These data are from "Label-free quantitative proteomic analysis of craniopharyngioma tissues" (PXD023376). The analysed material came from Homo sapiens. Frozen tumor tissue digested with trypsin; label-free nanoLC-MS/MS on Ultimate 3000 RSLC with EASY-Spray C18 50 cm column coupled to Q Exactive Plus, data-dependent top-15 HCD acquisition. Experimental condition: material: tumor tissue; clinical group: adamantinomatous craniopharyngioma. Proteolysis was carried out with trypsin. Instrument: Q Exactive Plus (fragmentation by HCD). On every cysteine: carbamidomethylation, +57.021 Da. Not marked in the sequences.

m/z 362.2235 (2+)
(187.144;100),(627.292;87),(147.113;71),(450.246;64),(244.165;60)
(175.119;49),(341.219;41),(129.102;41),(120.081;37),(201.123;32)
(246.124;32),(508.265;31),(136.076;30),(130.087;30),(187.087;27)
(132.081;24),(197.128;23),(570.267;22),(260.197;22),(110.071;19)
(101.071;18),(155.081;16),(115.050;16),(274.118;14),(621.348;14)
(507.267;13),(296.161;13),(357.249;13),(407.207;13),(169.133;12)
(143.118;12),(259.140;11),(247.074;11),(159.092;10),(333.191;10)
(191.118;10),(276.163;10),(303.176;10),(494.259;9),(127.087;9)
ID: VGLAPAVP [60%] or something else [40%]
Peak identities: 341.219 [b4], 129.102 [a2], 197.128 [y2-H2O]